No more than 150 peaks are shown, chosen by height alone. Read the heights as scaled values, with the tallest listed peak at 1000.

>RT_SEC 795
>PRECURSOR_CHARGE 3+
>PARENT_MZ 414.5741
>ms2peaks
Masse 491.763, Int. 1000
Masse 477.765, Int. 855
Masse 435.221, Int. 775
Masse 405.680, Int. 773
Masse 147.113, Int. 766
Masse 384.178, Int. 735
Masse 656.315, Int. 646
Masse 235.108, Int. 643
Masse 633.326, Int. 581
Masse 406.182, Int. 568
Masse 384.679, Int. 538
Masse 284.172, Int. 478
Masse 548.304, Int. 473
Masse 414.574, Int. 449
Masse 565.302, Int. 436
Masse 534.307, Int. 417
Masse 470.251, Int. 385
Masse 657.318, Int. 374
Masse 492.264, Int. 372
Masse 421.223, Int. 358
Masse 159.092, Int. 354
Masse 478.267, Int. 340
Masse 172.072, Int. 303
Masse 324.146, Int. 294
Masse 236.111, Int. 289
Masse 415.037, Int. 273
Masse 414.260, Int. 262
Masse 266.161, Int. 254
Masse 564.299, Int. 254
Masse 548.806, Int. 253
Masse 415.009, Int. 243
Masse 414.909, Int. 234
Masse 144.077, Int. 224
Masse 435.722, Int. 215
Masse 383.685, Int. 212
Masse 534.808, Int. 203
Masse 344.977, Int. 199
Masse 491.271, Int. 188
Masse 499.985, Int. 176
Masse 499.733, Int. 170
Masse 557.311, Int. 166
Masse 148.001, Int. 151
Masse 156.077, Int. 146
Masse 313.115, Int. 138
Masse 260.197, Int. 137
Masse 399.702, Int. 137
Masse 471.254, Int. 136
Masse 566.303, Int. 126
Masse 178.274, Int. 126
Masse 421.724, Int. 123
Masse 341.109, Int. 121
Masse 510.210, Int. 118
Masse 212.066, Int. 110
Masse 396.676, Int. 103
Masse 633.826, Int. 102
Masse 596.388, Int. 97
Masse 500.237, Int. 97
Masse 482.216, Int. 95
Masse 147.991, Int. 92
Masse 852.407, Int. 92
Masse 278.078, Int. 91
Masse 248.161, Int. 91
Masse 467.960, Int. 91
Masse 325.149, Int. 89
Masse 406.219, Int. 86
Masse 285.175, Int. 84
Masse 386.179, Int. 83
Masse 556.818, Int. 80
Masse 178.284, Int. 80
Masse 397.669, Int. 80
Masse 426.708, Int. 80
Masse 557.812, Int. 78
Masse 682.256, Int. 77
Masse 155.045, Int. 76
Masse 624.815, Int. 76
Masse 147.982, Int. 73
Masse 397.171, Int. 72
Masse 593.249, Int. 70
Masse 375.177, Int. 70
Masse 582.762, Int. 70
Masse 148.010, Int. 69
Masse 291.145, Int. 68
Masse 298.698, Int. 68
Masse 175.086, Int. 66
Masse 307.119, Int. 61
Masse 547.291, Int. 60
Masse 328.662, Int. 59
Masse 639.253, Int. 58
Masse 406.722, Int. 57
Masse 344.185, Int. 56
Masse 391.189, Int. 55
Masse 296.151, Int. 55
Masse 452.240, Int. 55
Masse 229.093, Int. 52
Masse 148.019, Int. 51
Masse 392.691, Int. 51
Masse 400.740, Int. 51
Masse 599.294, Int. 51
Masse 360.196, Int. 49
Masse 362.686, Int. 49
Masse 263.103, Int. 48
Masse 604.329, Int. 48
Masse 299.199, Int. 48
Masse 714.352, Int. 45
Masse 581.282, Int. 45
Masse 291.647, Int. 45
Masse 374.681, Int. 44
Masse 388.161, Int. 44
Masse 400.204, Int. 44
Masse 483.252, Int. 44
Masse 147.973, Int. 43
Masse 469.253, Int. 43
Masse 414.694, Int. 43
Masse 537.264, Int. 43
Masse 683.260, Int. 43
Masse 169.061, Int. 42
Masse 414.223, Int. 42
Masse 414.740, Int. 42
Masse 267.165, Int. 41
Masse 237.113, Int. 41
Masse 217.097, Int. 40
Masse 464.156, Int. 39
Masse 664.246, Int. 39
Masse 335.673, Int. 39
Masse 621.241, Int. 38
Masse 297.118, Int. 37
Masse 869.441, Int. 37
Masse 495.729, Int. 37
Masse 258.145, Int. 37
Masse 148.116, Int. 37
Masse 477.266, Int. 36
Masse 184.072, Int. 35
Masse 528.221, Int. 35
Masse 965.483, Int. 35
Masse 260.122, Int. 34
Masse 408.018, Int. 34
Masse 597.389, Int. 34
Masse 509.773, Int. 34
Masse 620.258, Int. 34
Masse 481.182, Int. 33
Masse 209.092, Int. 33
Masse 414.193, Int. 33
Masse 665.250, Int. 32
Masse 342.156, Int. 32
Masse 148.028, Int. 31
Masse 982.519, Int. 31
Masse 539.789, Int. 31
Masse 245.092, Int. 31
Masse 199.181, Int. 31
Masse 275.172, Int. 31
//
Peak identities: 147.113 = y1 +K | 260.197 = y2 +L | 386.179 = b3 +NRD | 335.673 = b5++ +RQ | 399.702 = b6++ +Q | 869.441 = b7 +A | 435.221 = b7++ | 982.519 = b8 +I | 491.763 = b8++ | 548.304 = b9++ +L | 391.189 = b6-NH3++ | 852.407 = b7-NH3 | 426.708 = b7-NH3++ | 965.483 = b8-NH3 | 483.252 = b8-NH3++ | 539.789 = b9-NH3++ | 414.574 = precursor+++ | 400.204 = b6++ isotope | 414.909 = precursor+++ isotope | 435.722 = b7++ isotope | 492.264 = b8++ isotope | 548.806 = b9++ isotope
Proposed peptides:
1) NRDRQQAILK | almost certain, 98%
Mods: none; Formula: C51H92N20O16; Mass error: +0.4 ppm; Matched intensity: 23%; Bonds covered: 6 of 9; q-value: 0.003

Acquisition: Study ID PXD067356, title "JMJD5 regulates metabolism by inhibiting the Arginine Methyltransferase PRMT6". The study covers Homo sapiens and Mus musculus. The study asks how the dioxygenase JMJD5 acts on its targets and identifies arginine hydroxylation of ISY1, which then inhibits PRMT6. These runs analyse ISY1 in the presence of wild-type or catalytically dead JMJD5, in triplicate, presumably to detect the JMJD5-dependent hydroxylation. The sample: genotype: JMJD5 wild type. The proteins had been digested by trypsin. Fragmentation: HCD; instrument: Orbitrap Fusion Lumos.